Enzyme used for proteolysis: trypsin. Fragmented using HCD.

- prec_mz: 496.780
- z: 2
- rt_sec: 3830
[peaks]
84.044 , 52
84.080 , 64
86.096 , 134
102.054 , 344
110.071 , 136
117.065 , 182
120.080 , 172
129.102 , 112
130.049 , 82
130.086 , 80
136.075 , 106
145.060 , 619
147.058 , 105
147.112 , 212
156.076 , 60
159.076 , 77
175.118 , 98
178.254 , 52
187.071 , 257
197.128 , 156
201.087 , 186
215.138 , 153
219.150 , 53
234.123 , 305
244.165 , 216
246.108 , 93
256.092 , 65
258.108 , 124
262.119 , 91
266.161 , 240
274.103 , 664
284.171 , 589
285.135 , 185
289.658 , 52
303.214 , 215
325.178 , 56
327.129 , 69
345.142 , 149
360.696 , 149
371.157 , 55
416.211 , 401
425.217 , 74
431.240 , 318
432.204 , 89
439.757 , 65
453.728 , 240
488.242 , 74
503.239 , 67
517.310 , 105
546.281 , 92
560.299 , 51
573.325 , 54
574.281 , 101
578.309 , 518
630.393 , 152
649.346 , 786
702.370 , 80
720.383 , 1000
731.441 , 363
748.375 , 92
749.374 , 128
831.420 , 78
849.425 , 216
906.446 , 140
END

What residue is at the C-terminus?
Residue: arginine (R).

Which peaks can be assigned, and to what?
ion	m/z
y1 +R	175.118
y2 +K	303.214
y4 +VD	517.310
y5 +L	630.393
y6 +T	731.441
y7^2+ +F	439.757
b2 +NF	262.119
y7-NH3^2+	431.240
a2	234.123
imm K-NH3	84.080
imm L/I	86.096
imm F	120.080

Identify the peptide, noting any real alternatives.
NFTLVDKR
Confidence: very strong, 99%
Probably co-isolated: SGEAAFFHK/2 at m/z 497.24, with b2 145.060, y1 147.112, b3 274.103, y2 284.171, b4 345.142, y4 578.309, y5 649.346, y6 720.383, y7 849.425, y8 906.446